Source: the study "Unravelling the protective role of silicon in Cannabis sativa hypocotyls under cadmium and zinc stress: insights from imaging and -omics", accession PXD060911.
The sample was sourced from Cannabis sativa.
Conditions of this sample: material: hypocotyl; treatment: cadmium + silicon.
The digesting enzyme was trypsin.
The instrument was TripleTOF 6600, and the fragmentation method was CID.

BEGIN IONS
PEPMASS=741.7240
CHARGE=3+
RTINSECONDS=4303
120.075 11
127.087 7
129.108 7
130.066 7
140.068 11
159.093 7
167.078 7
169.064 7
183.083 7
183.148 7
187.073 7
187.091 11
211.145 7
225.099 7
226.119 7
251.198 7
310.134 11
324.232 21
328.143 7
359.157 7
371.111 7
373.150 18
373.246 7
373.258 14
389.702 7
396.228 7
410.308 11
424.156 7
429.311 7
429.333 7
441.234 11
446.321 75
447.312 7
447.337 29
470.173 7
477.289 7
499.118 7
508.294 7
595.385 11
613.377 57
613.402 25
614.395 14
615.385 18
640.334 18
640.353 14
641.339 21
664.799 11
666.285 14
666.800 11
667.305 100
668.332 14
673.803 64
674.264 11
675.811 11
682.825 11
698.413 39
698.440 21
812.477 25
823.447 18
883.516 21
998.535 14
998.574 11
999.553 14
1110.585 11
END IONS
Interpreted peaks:
373.258: y3 +VVR
698.413: y6 +PID
812.477: y7 +N
883.516: y8 +A
998.535: y9 +D
441.234: b4
310.134: b3-H2O
159.093: W immonium
Call: ETPILLGEWWDANPIDVVR [0.90]
Modified residues: none | Molecular formula: C103H155N25O30 | Precursor error: +5.8 ppm | Backbone bonds with an ion: 6 of 18 | Precursor neutral mass: 2222.150 Da | Stretches of unproven order: E1-I4, L5-W10, P14-D16, V17-R19